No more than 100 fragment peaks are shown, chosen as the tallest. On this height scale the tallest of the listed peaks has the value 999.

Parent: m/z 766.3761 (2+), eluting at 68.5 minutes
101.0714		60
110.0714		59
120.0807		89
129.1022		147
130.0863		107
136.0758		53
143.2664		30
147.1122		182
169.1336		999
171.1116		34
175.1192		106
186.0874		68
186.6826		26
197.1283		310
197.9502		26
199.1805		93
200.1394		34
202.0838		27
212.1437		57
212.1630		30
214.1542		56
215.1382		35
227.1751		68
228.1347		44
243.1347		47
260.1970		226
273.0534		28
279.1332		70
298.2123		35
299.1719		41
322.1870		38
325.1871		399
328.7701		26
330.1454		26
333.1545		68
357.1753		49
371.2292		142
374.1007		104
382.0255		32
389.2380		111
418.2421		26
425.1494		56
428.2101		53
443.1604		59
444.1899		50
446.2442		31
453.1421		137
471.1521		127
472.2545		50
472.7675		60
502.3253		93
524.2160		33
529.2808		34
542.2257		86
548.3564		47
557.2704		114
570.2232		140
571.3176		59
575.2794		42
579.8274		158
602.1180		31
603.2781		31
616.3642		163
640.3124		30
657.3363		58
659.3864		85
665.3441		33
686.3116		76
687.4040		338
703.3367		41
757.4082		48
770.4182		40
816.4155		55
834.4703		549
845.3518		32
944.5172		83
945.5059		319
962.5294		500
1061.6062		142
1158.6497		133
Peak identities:
- 147.11: y_1+ +K
- 260.20: y_2+ +L
- 389.24: y_3+ +E
- 502.33: y_4+ +I
- 616.36: y_5+ +N
- 687.40: y_6+ +A
- 834.47: y_7+ +F
- 962.53: y_8+ +Q
- 1061.61: y_9+ +V
- 1158.65: y_10+ +P
- 579.83: y_10++
- 273.05: b_2+ +C(pyrocam)E
- 374.10: b_3+ +T
- 471.15: b_4+ +P
- 570.22: b_5+ +V
- 845.35: b_7+ +QF
- 129.10: y_1-H2O+
- 130.09: y_1-NH3+
- 371.23: y_3-H2O+
- 944.52: y_8-H2O+
- 945.51: y_8-NH3+
- 472.77: y_8-H2O++
- 571.32: y_10-NH3++
- 453.14: b_4-H2O+
- 443.16: a_4+
- 542.23: a_5+
- 169.13: int. PV-CO
- 186.09: int. AN
- 197.13: int. PV
- 200.14: int. VQ-CO
- 215.14: int. IE-CO
- 228.13: int. VQ
- 243.13: int. IE
- 299.17: int. ANI
- 325.19: int. PVQ
- 333.15: int. FAN
- 357.18: int. NIE
- 428.21: int. ANIE
- 472.25: int. PVQF
- 657.34: int. PVQFAN
- 101.07: immonium Q
- 120.08: immonium F
Sequence: C(pyrocam)ETPVQFANIELK [fair, 75%]; something unlisted [speculative, 25%]
Precursor neutral mass: 1530.738 Da

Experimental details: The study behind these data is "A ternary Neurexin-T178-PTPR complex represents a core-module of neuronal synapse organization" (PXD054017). The study covers Mus musculus and Rattus norvegicus. Recorded for this sample: genotype: T178B knockdown (shRNA); treatment: affinity purification with anti-PTPRS; method: Q Exactive HF-X, HCD top25. Enzymatic digestion was performed using trypsin.